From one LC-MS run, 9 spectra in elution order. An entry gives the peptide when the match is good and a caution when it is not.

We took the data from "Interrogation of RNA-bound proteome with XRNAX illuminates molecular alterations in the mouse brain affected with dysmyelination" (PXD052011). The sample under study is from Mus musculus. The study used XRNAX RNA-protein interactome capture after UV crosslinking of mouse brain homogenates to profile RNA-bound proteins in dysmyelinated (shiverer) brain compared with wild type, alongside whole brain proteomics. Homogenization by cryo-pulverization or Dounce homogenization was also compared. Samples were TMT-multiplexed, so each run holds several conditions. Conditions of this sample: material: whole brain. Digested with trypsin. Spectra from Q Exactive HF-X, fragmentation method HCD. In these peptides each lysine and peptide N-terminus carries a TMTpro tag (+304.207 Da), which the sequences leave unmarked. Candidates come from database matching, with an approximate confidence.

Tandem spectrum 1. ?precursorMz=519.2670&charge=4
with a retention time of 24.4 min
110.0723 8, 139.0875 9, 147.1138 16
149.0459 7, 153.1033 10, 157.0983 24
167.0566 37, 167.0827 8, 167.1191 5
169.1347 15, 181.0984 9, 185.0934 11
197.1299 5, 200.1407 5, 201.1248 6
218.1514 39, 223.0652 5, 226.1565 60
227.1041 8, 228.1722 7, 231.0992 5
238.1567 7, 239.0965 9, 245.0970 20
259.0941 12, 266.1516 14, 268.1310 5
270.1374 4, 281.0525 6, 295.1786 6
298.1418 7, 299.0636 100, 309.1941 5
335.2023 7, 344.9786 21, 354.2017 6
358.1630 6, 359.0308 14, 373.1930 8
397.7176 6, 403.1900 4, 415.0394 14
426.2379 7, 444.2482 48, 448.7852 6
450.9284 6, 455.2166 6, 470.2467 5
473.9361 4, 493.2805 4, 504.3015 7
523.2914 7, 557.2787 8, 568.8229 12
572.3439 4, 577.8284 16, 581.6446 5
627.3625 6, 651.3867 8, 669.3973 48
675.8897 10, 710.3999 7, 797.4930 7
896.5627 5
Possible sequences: not identified
Precursor neutral mass: 2073.039 Da

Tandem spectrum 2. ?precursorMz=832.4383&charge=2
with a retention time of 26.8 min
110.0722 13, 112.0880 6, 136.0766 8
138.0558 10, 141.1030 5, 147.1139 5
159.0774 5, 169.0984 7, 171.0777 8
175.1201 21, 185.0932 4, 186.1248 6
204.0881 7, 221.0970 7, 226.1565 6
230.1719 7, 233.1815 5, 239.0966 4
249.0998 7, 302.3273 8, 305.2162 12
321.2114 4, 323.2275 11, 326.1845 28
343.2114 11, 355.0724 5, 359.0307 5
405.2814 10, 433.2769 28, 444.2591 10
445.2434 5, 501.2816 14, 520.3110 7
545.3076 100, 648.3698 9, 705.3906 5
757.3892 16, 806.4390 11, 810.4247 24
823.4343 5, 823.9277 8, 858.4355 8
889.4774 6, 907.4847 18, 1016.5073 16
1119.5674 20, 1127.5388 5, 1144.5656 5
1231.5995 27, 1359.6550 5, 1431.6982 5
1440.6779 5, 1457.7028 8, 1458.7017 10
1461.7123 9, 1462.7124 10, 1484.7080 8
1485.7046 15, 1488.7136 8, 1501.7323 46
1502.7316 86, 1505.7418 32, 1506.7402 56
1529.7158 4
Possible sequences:
* QSQGTTPDTTPAR	confident, 99%
Chemical formula: C62[13C]7H115N19[15N]2O26; Matched intensity: 46%; Precursor neutral mass: 1662.862 Da
Marked peaks: 112.0880 is immonium R-NH3, 141.1030 is internal-PA-CO, 159.0774 is internal-GT, 169.0984 is internal-PA, 175.1201 is y1, 305.2162 is whole tag, 326.1845 is y3-NH3, 343.2114 is y3, 405.2814 is a1, 433.2769 is b1, 444.2591 is y4, 520.3110 is b2, 545.3076 is y5, 648.3698 is b3, 705.3906 is b4, 757.3892 is y7, 806.4390 is b5, 823.4343 is prec-H2O^2, 823.9277 is prec-NH3^2, 858.4355 is y8, 889.4774 is b6-H2O, 907.4847 is b6, 1016.5073 is y10, 1119.5674 is b8, 1127.5388 is y11-NH3, 1144.5656 is y11, 1231.5995 is y12

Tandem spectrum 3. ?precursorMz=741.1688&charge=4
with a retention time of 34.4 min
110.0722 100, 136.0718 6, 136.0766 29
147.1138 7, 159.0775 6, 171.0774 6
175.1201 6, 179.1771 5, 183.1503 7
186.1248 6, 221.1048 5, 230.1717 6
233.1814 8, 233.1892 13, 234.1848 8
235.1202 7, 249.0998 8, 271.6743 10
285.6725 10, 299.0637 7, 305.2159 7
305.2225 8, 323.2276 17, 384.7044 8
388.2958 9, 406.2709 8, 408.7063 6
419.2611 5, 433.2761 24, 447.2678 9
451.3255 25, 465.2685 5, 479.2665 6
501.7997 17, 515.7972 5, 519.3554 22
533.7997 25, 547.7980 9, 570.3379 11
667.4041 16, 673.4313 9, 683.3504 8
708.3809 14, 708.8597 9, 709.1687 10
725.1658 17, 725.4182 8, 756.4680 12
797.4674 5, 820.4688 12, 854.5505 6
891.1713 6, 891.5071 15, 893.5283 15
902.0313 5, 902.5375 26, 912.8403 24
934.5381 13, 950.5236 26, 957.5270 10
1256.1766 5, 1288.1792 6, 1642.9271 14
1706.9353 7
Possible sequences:
* TLPGM[Oxidation]HHPIQM[Oxidation]KPADSEK	probable, 90%
Chemical formula: C111[13C]21H216N28[15N]6O37S2; Matched intensity: 46%; Precursor neutral mass: 2960.646 Da
Marked peaks: 110.0722 is immonium H, 305.2159 is whole tag, 406.2709 is b1, 451.3255 is y1, 479.2665 is b6^2, 519.3554 is b2, 547.7980 is b7^2, 667.4041 is y3, 673.4313 is b4, 708.3809 is b10-NH3^2, 725.1658 is prec-CH4SO^4, 725.4182 is prec-CH4SO^4 iso1, 756.4680 is b5-CH4SO, 820.4688 is b5, 893.5283 is b6-CH4SO, 902.5375 is y11-CH4SO^2, 934.5381 is y11^2, 950.5236 is y6, 957.5270 is b6, 1256.1766 is b17^2

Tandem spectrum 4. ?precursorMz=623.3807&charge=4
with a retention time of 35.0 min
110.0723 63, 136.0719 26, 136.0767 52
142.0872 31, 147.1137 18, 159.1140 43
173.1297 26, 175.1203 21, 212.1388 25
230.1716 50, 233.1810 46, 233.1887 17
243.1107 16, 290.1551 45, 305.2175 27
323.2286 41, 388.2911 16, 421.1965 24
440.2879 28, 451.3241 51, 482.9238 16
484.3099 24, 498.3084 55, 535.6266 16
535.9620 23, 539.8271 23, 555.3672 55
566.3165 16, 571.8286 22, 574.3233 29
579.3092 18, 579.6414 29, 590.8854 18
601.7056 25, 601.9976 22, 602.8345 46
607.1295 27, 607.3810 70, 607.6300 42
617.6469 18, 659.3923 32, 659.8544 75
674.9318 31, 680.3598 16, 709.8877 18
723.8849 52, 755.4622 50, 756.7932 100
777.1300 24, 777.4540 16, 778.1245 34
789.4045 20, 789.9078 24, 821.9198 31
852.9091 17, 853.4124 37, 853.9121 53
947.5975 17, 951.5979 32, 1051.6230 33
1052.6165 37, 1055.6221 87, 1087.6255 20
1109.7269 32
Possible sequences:
* KEEM[Oxidation]PAAPEKK	probable, 90%
Chemical formula: C86[13C]28H192N18[15N]8O31S; Matched intensity: 19%; Precursor neutral mass: 2489.494 Da
Marked peaks: 305.2175 is whole tag, 451.3241 is y1, 498.3084 is b3^2, 555.3672 is y4^2, 571.8286 is b4^2, 590.8854 is y5^2, 607.3810 is prec-CH4SO^4, 607.6300 is prec-CH4SO^4 iso1, 674.9318 is y7^2, 1109.7269 is y4

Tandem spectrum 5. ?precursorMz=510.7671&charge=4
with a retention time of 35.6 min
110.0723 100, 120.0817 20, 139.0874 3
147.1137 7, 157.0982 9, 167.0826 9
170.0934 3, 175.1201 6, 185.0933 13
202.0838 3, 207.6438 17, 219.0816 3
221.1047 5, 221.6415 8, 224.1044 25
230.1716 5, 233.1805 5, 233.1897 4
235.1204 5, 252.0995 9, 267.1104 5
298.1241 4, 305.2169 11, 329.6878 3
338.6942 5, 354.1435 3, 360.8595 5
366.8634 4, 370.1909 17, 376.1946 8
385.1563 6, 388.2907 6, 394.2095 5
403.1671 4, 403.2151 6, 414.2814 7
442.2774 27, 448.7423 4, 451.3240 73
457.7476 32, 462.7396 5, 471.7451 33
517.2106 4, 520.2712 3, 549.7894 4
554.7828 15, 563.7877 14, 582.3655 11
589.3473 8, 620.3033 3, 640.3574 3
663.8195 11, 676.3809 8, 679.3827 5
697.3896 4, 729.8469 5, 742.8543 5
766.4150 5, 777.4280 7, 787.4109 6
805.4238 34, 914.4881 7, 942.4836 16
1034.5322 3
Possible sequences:
* HFSEHPSMSNMK	confident, 99%
Chemical formula: C76[13C]14H140N20[15N]4O25S2; Matched intensity: 79%; Precursor neutral mass: 2039.039 Da
Marked peaks: 110.0723 is immonium H, 120.0817 is immonium F, 157.0982 is internal-PS-CO, 167.0826 is internal-PS-H2O, 185.0933 is internal-PS, 202.0838 is internal-SN, 219.0816 is internal-SM, 221.6415 is b1^2, 235.1204 is internal-HP, 267.1104 is internal-EH, 305.2169 is whole tag, 329.6878 is b3-H2O^2, 338.6942 is b3^2, 354.1435 is internal-SEH, 376.1946 is b7^3, 394.2095 is b4-H2O^2, 403.1671 is internal-PSMS, 403.2151 is b4^2, 414.2814 is a1, 442.2774 is b1, 448.7423 is y5-H2O^2, 451.3240 is y1, 457.7476 is y5^2, 462.7396 is b5-H2O^2, 471.7451 is b5^2, 517.2106 is internal-PSMSN, 520.2712 is b6^2, 549.7894 is y7^2, 554.7828 is b7-H2O^2, 563.7877 is b7^2, 582.3655 is y2, 589.3473 is b2, 620.3033 is b8-H2O^2, 663.8195 is b9-H2O^2, 676.3809 is b3, 679.3827 is y3-NH3, 729.8469 is b10^2, 766.4150 is y4-NH3, 777.4280 is a4, 787.4109 is b4-H2O, 805.4238 is b4, 914.4881 is y5, 942.4836 is b5

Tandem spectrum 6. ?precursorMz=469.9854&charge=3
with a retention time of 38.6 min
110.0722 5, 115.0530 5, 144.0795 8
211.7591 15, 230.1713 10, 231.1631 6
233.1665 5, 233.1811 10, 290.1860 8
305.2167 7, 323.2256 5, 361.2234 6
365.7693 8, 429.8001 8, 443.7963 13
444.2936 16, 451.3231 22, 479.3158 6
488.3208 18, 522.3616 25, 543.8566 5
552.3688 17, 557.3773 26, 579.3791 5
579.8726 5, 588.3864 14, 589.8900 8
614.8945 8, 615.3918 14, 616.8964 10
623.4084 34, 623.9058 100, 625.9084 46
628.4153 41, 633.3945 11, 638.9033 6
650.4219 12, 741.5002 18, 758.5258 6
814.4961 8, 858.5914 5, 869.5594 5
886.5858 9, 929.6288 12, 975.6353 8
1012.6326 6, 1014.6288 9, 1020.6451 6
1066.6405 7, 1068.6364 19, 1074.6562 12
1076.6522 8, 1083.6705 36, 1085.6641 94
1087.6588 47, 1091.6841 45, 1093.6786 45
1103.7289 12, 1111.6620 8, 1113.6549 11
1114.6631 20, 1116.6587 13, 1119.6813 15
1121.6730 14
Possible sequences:
* RLALAQK	possible, 60%
* RLAALQK	unlikely, 15%
The peaks leave doubt about the order of one residue pair.
Precursor neutral mass: 1406.934 Da
Marked peaks under the best match: 231.1631 is b1^2, 305.2167 is whole tag, 323.2256 is b3^2, 451.3231 is y1, 479.3158 is b6^2, 557.3773 is b2-NH3, 579.3791 is y2, 628.4153 is b3-NH3, 633.3945 is y3-NH3, 650.4219 is y3, 741.5002 is b4-NH3, 758.5258 is b4

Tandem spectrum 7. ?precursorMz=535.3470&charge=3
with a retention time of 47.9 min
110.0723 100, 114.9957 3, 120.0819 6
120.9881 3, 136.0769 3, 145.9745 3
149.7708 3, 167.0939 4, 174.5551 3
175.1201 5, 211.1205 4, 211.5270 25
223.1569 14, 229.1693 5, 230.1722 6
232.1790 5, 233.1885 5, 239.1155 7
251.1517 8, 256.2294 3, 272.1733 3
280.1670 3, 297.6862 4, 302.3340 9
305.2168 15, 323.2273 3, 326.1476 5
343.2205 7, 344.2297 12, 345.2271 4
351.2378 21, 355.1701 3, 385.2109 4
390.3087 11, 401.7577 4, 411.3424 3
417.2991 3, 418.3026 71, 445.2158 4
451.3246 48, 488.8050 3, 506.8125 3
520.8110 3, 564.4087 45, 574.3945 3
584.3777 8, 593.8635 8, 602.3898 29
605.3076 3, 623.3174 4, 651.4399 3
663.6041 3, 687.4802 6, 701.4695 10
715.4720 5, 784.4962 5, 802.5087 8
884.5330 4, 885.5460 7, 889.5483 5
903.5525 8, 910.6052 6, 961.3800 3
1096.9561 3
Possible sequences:
* IPSISTHIK	confident, 99%
Chemical formula: C61[13C]14H128N14[15N]4O19; Matched intensity: 73%; Precursor neutral mass: 1603.019 Da
Marked peaks: 110.0723 is immonium H, 211.1205 is internal-TH-CO, 223.1569 is internal-HI-CO, 239.1155 is internal-TH, 251.1517 is internal-HI, 305.2168 is whole tag, 326.1476 is internal-STH, 351.2378 is y3^2, 385.2109 is internal-PSIS, 390.3087 is a1, 401.7577 is y4^2, 418.3026 is b1, 451.3246 is y1, 520.8110 is b7^2, 564.4087 is y2, 574.3945 is a3, 584.3777 is b3-H2O, 593.8635 is y8^2, 602.3898 is b3, 623.3174 is internal-PSISTH, 687.4802 is a4, 701.4695 is y3, 715.4720 is b4, 784.4962 is b5-H2O, 802.5087 is b5, 885.5460 is b6-H2O, 889.5483 is y5, 903.5525 is b6

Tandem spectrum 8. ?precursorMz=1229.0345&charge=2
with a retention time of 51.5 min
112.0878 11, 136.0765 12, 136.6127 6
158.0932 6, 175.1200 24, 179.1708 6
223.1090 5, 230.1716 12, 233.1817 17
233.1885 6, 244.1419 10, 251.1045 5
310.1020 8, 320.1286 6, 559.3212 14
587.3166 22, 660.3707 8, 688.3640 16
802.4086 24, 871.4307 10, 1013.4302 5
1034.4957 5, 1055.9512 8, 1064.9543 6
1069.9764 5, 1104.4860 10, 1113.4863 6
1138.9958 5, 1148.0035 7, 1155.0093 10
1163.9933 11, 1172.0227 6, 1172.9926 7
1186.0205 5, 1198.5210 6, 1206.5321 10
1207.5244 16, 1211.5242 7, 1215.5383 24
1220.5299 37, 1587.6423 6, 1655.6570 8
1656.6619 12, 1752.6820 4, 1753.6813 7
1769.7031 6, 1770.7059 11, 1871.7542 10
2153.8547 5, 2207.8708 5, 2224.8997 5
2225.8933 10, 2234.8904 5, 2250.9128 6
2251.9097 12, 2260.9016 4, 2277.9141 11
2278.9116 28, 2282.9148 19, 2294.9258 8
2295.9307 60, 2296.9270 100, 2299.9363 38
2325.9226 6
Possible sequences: not identified
Precursor neutral mass: 2456.054 Da

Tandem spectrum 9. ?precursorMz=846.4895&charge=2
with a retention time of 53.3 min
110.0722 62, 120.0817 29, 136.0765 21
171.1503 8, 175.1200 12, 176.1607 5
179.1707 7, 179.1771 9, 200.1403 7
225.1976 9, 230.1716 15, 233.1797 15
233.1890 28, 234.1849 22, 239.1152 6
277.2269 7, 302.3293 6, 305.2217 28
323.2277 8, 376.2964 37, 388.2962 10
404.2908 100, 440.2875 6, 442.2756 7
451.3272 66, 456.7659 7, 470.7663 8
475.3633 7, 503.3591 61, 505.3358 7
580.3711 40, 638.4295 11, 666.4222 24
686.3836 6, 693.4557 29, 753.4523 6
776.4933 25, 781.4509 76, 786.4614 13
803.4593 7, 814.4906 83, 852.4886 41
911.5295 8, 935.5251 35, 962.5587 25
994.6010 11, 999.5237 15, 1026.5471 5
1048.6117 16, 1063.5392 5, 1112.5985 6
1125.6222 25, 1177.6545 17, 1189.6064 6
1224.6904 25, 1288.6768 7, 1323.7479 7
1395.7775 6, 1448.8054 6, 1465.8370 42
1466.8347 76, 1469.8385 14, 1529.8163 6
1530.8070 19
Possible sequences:
* VVYDAM[Oxidation]IEK	confident, 99%
Chemical formula: C64[13C]14H128N12[15N]4O22S; Matched intensity: 60%; Precursor neutral mass: 1690.964 Da
Marked peaks: 136.0765 is immonium Y, 376.2964 is a1, 404.2908 is b1, 451.3272 is y1, 475.3633 is a2, 503.3591 is b2, 580.3711 is y2, 638.4295 is a3, 666.4222 is b3, 693.4557 is y3, 753.4523 is a4, 776.4933 is y4-CH4SO, 781.4509 is b4, 814.4906 is prec-CH4SO^2, 852.4886 is b5, 911.5295 is y5, 935.5251 is b6-CH4SO, 962.5587 is y6-CH4SO, 999.5237 is b6, 1026.5471 is y6, 1048.6117 is b7-CH4SO, 1112.5985 is b7, 1125.6222 is y7-CH4SO, 1177.6545 is b8-CH4SO, 1189.6064 is y7, 1224.6904 is y8-CH4SO, 1288.6768 is y8